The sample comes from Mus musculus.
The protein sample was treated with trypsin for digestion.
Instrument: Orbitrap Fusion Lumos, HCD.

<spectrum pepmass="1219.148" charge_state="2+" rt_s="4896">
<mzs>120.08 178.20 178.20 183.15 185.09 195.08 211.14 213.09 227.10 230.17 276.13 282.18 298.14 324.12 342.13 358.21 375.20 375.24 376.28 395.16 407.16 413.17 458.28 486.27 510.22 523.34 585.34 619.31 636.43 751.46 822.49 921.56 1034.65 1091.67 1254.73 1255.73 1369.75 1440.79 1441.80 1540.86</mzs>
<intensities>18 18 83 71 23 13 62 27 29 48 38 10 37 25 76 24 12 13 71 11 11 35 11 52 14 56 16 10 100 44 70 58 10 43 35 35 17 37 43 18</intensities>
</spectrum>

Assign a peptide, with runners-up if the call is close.
DPEAPIFQVADYGIVADLFK(tmt) (confidence 0.99)

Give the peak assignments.
| m/z | ion |
|---|---|
| 376.28 | y1 |
| 523.34 | y2 |
| 636.43 | y3 |
| 751.46 | y4 |
| 822.49 | y5 |
| 921.56 | y6 |
| 1034.65 | y7 |
| 1091.67 | y8 |
| 1254.73 | y9 |
| 1369.75 | y10 |
| 1440.79 | y11 |
| 213.09 | b2 |
| 342.13 | b3 |
| 413.17 | b4 |
| 510.22 | b5 |
| 195.08 | b2-H2O |
| 324.12 | b3-H2O |
| 395.16 | b4-H2O |
| 185.09 | a2 |
| 183.15 | internal PI-CO |
| 211.14 | internal PI |
| 227.10 | internal PE |
| 276.13 | internal FQ |
| 282.18 | internal API |
| 298.14 | internal PEA |
| 358.21 | internal PIF |
| 375.20 | internal FQV |
| 407.16 | internal ADYG |
| 486.27 | internal PIFQ |
| 585.34 | internal PIFQV |
| 120.08 | immonium F |
| 230.17 | whole tag |
| 1255.73 | y9 isotope |
| 1441.80 | y11 isotope |

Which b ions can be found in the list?
b2, b3, b4 and b5.

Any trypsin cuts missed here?
None were missed.

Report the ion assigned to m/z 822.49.
Peak at m/z 822.49, assigned y5: the last 5 residues (ADLFK), charge 1+.

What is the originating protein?
Electron transfer flavoprotein subunit alpha, mitochondrial (Etfa, Q99LC5), residues 302 to 321.